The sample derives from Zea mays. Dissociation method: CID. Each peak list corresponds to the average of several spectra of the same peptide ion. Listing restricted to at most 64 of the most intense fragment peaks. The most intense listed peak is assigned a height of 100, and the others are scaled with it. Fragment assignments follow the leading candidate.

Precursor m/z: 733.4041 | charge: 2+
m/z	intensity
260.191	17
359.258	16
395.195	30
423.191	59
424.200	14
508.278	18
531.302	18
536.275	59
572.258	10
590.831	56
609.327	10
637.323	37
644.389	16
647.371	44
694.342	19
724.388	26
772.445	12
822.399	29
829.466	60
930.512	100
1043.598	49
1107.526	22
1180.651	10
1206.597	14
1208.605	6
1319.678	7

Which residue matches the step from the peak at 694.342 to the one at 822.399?
A residue mass of 128.059, that of glutamine (Q), matches the observed gap of 128.057.

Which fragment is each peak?
260.191 [y2], 359.258 [y3], 395.195 [a4], 423.191 [b4], 424.200 [b4 M+1], 508.278 [a5], 531.302 [y5], 536.275 [b5], 590.831 [y11++], 609.327 [a6], 637.323 [b6], 644.389 [y6], 647.371 [y12++], 694.342 [b7], 724.388 [prec-H2O++], 772.445 [y7], 822.399 [b8], 829.466 [y8], 930.512 [y9], 1043.598 [y10], 1107.526 [b11], 1180.651 [y11], 1206.597 [b12], 1319.678 [b13]

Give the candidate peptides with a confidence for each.
GDLHLTGQLGDVIK 99%

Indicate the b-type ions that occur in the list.
b4, b5, b6, b7, b8, b11, b12 and b13.